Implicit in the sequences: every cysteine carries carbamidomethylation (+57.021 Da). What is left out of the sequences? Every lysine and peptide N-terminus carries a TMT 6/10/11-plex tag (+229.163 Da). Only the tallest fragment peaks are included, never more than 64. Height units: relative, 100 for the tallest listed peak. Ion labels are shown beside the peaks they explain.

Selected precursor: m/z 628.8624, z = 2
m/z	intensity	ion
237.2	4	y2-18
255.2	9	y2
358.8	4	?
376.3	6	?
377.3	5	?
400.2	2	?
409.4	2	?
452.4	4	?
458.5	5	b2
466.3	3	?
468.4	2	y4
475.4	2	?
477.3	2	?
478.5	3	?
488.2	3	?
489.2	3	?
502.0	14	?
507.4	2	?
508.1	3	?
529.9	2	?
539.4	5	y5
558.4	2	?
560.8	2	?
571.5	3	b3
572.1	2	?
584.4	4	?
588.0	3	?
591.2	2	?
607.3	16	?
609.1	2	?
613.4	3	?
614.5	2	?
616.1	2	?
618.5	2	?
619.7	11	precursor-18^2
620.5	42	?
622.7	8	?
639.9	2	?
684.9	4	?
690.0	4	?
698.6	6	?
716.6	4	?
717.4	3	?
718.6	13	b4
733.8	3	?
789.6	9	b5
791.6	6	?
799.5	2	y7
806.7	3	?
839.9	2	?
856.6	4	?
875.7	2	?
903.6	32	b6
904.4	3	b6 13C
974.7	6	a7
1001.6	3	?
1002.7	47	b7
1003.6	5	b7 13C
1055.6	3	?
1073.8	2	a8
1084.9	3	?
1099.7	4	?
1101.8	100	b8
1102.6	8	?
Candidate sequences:
  LDLFANVVH (near certain)
PTMs: only the fixed ones; Calculated monoisotopic mass: 1255.7128 Da; Intensity explained: 54%; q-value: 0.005; Protein's organism: Mus musculus; Specificity: one end was not made by the enzyme

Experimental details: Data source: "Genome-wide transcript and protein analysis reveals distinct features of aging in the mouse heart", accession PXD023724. Organism: Mus musculus. The sample: strain: Diversity Outbred; material: heart; mixed in run: 10 mice of ages 6, 12 and 18 months, both sexes. Proteins were cut into peptides with trypsin. Instrument and fragmentation method: Orbitrap Fusion, CID. Fragment masses are of low resolution, good to about 0.5 m/z.